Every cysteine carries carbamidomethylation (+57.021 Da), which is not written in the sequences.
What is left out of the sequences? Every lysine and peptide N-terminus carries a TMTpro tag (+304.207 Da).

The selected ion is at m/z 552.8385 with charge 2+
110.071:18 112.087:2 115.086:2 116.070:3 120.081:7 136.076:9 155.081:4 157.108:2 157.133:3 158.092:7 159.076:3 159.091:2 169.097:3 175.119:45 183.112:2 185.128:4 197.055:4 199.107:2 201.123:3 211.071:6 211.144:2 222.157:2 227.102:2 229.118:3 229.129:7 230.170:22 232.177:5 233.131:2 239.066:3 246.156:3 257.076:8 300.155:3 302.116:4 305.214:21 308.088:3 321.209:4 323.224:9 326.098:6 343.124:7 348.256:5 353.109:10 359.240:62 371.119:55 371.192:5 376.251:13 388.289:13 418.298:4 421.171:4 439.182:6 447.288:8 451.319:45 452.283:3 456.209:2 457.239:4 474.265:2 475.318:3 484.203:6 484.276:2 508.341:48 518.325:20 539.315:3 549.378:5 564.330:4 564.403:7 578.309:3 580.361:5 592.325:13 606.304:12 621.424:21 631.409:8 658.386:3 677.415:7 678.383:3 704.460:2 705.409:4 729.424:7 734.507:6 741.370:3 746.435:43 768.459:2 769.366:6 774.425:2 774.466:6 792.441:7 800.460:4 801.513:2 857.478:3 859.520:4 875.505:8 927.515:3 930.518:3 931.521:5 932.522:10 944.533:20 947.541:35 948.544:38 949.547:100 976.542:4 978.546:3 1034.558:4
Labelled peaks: 175.12 = y1 | 246.16 = y2 | 359.24 = y3 | 474.27 = y4 | 658.39 = y6 | 729.42 = y7 | 376.25 = b1 | 447.29 = b2 | 518.33 = b3 | 631.41 = b4 | 746.44 = b5 | 859.52 = b6 | 157.11 = y1-H2O | 158.09 = y1-NH3 | 229.13 = y2-NH3 | 457.24 = y4-NH3 | 348.26 = a1 | 300.16 = int ALD | 371.19 = int AALD | 112.09 = imm(R-NH3) | 305.21 = whole tag
Best candidate: AAALDLAR (99%)
Modifications: only the fixed ones | Calculated monoisotopic mass: 1103.6623 Da | Precursor mass error: +0.1 ppm | Backbone bonds with an ion: 7 of 7 | Protein's organism: Mus musculus | Order not fixed by the main ion series: none

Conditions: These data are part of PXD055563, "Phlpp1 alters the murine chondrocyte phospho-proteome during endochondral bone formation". Source species: Mus musculus. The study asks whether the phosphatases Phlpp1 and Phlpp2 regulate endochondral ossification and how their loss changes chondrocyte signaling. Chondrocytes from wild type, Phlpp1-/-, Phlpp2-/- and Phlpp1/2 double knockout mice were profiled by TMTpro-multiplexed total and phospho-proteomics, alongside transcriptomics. Experimental condition: material: chondrocytes; extract: total protein (unenriched); fraction: 04. Proteins were digested with trypsin. The measurements were made on Orbitrap Fusion Lumos.